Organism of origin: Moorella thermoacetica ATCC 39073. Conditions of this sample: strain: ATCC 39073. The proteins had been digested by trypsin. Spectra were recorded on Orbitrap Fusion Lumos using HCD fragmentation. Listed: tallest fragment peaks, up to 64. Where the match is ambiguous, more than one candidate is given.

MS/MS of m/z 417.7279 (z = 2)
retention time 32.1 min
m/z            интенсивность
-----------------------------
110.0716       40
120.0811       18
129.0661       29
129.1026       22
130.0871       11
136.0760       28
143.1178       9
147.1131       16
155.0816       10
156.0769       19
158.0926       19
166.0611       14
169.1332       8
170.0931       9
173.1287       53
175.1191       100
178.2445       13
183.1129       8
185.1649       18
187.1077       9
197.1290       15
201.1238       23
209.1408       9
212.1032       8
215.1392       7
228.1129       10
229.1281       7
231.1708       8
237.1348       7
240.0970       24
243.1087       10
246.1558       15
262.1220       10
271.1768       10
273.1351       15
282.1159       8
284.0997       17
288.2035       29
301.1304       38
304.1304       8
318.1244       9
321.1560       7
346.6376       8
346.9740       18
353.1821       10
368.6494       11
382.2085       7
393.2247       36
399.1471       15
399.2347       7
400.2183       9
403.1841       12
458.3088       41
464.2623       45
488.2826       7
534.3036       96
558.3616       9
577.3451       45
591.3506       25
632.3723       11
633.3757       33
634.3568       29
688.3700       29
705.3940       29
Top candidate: EQLAFAR
Confidence in the match: high, 99%
Formula: C37H59N11O11
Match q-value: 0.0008
Observed mass: 833.441 Da
Assignments: 175.12 -> y(1), 577.35 -> y(5), 464.26 -> y(4), 393.22 -> y(3), 240.10 -> b(2)-H2O, 158.09 -> y(1)-NH3, 120.08 -> imm(F), 246.16 -> y(2), 353.18 -> b(3)-H2O, 229.13 -> y(2)-NH3